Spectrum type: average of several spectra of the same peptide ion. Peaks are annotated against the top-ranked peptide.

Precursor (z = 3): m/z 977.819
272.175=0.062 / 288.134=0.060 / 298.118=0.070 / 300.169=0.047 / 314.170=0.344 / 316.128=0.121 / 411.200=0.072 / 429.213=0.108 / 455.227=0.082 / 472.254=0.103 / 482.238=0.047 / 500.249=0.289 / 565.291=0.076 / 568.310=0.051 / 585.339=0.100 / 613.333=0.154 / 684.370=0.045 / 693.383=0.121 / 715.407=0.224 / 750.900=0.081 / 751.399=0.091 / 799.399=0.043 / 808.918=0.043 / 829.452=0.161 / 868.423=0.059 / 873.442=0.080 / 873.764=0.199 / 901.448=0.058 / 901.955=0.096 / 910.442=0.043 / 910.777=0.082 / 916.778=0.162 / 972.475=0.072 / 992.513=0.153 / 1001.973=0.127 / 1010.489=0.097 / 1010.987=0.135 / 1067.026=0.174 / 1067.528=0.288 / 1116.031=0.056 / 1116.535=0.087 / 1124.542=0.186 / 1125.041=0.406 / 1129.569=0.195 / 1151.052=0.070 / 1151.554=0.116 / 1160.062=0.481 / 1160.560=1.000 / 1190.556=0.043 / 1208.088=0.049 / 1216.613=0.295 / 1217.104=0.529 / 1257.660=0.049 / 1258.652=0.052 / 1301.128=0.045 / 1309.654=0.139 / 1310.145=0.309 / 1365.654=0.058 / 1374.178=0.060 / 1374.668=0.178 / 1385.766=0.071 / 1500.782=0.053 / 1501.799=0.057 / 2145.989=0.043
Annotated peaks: 715.407 is y6, 829.452 is y7, 992.513 is y8, 1129.569 is y9, 565.291 is y9++, 1257.660 is y10, 1385.766 is y11, 693.383 is y11++, 1500.782 is y12, 750.900 is y12++, 1010.489 is y15++, 1067.026 is y16++, 1124.542 is y17++, 1160.062 is y18++, 1216.613 is y19++, 1309.654 is y20++, 873.442 is y20+++, 1374.178 is y21++, 314.170 is b3, 500.249 is b4, 613.333 is b5, 684.370 is b6, 799.399 is b7, 1001.973 is y15-NH3++, 1116.031 is y17-NH3++, 1151.052 is y18-H2O++, 1151.554 is y18-NH3++, 1208.088 is y19-NH3++, 1301.128 is y20-NH3++, 1365.654 is y21-NH3++, 482.238 is b4-H2O, 472.254 is a4, 585.339 is a5, 272.175 is internal WL-CO, 288.134 is internal EW-CO, 298.118 is internal EW-H2O, 300.169 is internal WL, 316.128 is internal EW, 411.200 is internal LEW-H2O, 429.213 is internal LEW, 751.399 is y12++ M+1, 873.764 is y20+++ M+1, 1010.987 is y15++ M+1, 1067.528 is y16++ M+1, 1116.535 is y17-NH3++ M+1, 1125.041 is y17++ M+1, 1160.560 is y18++ M+1, 1217.104 is y19++ M+1, 1258.652 is y10 M+1, 1310.145 is y20++ M+1, 1374.668 is y21++ M+1, 1501.799 is y12 M+1
Top hit: ALEWLADIW[+15.9949]W[+15.9949]DDKKHYNPSLKDR
How sure: 99%
Modified residues: oxidation on W9 and oxidation on W10
Formula: C135H195N35O39
Backbone bonds with an ion: 14 of 22
Residues the ladder does not order: A1-L2, W9-D11, P18-R23

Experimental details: Fragmentation by HCD.